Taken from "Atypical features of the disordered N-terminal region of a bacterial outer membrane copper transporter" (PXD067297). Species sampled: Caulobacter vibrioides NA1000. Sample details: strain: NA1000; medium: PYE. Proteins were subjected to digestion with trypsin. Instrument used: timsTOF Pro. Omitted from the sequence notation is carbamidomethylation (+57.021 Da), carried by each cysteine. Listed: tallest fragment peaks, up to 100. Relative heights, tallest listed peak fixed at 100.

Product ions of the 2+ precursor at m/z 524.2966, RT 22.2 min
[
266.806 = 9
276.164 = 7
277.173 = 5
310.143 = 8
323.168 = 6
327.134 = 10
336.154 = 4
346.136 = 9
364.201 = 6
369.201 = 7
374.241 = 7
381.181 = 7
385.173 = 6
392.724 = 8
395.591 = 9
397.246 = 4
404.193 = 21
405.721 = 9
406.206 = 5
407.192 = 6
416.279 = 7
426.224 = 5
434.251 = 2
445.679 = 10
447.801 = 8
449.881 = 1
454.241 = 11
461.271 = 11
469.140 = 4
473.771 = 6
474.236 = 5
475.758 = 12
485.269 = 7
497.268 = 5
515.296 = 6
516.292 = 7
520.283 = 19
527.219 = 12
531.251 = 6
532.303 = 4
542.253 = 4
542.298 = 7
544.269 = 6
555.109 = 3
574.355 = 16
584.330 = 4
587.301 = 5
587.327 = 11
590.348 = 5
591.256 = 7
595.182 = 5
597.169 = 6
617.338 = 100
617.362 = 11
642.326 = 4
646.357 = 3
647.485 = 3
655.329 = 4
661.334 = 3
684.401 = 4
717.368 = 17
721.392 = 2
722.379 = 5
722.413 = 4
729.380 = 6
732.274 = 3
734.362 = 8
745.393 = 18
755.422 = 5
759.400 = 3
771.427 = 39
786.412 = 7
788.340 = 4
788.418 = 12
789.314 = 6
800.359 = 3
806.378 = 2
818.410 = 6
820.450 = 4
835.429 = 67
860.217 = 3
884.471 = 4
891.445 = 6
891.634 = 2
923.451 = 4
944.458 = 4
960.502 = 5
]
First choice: VLNM[+15.9949]ISVAGK
Chance of being right: 0.99
PTMs: oxidation on M4; Formula: C45H82N12O14S; Calculated monoisotopic mass: 1046.5794 Da; Precursor mass error: -0.7 ppm; Explained intensity: 18%; Backbone bonds with an ion: 5 of 9; From protein: Outer membrane pilus secretion channel CpaC (cpaC, A0A0H3CC36); Protein's organism: Caulobacter vibrioides
Explained peaks: y4 at 374.241, y5 at 461.271, y6 at 574.355, y7 at 721.392, y8 at 835.429, b4 at 474.236, b5 at 587.327, y8-NH3 at 818.410, b7-H2O at 755.422, parent-H2O 2+ at 515.296